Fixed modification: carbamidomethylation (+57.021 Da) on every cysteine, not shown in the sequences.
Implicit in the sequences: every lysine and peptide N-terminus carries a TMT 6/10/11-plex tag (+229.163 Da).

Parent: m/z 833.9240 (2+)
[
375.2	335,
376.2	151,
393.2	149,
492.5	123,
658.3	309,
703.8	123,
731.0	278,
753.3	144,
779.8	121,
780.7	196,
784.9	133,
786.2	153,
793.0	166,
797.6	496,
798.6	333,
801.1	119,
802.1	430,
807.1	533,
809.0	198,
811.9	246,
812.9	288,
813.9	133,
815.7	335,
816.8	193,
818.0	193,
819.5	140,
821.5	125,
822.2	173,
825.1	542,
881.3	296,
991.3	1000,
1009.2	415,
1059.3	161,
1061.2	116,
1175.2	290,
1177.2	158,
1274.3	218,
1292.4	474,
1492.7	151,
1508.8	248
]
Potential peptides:
#1 YVNFQQPADAER (very strong, 99%)
Mods: only the fixed ones | Matched intensity: 46% | Bond coverage: 9 of 11 | Cleavage: one end was not made by the enzyme
Identified fragments: b6-H2O at 991.3 | precursor-H2O²⁺ at 825.1 | b9 at 1292.4 | b6 at 1009.2 | y3 at 375.2 | y6 at 658.3 | b5 at 881.3 | y10 at 1175.2 | y11 at 1274.3 | b8 at 1177.2 | y7 at 786.2 | b11 at 1492.7 | b1 at 393.2 | b4 at 753.3 | y9 at 1061.2

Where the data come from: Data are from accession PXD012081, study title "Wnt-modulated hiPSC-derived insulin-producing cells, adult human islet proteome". Taxonomy: Homo sapiens. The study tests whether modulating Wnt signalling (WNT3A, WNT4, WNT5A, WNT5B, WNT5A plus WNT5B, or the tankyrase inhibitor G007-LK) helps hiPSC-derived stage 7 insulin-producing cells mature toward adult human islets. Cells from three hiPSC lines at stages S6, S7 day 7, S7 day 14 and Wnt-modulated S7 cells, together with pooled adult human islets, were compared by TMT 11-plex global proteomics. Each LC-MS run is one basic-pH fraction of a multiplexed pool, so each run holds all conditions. Conditions of this sample: run type: fraction series; material: hiPSC-derived pancreatic endocrine cells and adult pancreatic islets (mixed in TMT pool); extract: basic pH reversed-phase peptide fraction. For digestion, trypsin was used. Mass spectrometer: Orbitrap Fusion. Fragmentation method: CID. The fragment scans are low resolution (about ±0.5 m/z).